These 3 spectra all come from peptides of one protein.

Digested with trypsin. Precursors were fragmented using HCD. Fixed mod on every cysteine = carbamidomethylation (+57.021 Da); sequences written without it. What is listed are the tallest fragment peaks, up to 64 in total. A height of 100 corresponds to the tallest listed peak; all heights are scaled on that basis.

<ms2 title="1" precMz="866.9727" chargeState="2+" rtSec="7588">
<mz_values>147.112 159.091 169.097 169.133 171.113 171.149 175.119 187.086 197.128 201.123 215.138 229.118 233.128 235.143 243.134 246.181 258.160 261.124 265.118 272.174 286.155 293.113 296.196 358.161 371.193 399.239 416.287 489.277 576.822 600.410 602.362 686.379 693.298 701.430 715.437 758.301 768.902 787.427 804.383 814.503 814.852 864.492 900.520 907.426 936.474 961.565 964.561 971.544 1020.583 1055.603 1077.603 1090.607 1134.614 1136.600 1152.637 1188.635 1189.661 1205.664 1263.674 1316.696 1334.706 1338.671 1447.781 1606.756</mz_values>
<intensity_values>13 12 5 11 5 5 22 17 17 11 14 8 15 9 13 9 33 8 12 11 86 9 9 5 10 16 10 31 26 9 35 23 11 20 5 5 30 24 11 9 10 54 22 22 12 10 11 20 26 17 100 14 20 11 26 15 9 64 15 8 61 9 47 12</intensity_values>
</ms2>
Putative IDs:
- VWLEQGGVYVISNLR | high
Peak labels:
mz,ion
1077.60,y10
286.16,b2
1205.66,y11
1334.71,y12
864.49,y7
1447.78,y13
602.36,y5
258.16,a2
489.28,y4
1020.58,y9
175.12,y1
701.43,y6
399.24,b3
1188.64,y11-NH3
215.14,internal LE-CO
243.13,internal LE
159.09,immonium W
201.12,internal IS
371.19,internal LEQ
1316.70,y12-H2O

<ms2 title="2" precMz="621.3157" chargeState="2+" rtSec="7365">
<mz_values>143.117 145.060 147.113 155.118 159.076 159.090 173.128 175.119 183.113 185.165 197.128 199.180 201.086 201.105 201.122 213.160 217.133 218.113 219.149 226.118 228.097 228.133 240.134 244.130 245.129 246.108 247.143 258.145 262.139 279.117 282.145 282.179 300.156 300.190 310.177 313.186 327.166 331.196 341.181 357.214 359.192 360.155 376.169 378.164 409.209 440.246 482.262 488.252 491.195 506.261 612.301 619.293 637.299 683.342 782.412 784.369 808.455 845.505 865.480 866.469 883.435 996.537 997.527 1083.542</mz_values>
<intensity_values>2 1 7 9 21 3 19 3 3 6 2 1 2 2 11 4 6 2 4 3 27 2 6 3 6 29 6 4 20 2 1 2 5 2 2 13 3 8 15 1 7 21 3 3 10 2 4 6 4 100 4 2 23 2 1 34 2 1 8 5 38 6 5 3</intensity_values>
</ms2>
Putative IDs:
- TGSIVFMPFDK | high
Peak labels:
mz,ion
506.26,y4
883.44,y7
784.37,y6
246.11,b3
228.10,b3-H2O
637.30,y5
360.16,internal PFD
159.08,b2
262.14,y2
173.13,internal SI-CO
341.18,b4-H2O
201.12,internal SI
409.21,y3
331.20,a4
147.11,y1
359.19,b4
217.13,internal PF-CO
247.14,internal VF
185.17,internal IV-CO
240.13,internal GSI-H2O
488.25,y4-H2O
245.13,internal PF
258.15,internal GSI
213.16,internal IV
491.20,internal MPFD
219.15,internal VF-CO
376.17,internal FMP
244.13,y2-H2O
183.11,internal SI-H2O
218.11,a3
440.25,b5-H2O
619.29,y5-H2O
279.12,internal FM
300.19,internal SIV
282.18,internal SIV-H2O
145.06,internal GS
357.21,internal GSIV

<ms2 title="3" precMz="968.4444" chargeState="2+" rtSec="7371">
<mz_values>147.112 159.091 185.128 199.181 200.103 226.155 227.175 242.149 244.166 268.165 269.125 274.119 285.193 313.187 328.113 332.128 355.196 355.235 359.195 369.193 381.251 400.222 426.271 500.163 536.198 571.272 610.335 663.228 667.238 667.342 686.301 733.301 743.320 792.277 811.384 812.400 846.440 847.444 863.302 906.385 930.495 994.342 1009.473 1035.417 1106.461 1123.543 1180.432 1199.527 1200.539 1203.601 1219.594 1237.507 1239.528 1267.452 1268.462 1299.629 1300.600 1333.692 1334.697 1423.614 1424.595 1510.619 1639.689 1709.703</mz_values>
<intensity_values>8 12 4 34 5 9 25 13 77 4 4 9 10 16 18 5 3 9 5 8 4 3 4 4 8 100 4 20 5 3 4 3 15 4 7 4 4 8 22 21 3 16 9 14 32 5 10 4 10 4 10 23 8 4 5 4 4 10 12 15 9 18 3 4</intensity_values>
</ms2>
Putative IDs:
- LLAGASWMAEYGDPDDPK | high
Peak labels:
mz,ion
571.27,y5
244.17,y2
199.18,a2
1106.46,y10
227.18,b2
1237.51,y11
906.39,y8
1510.62,y13
328.11,internal DPD
313.19,internal LAGA
743.32,y7
1035.42,y9
242.15,internal LAG
159.09,immonium W
226.16,y2-H2O
274.12,internal SW
355.24,b4
147.11,y1
200.10,internal AGA
332.13,internal MAE
359.20,y3
812.40,b8-H2O
1709.70,y16
686.30,y6
426.27,b5
185.13,internal LA

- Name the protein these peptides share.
  Prolyl oligopeptidase (B9G79_02160, A0A1Z3N4W7, Bdellovibrio bacteriovorus).

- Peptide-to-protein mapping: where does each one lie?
  TGSIVFMPFDK (311-321), VWLEQGGVYVISNLR (498-512), LLAGASWMAEYGDPDDPK (596-613).

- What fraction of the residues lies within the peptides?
  6% coverage, from 44 of 701 residues.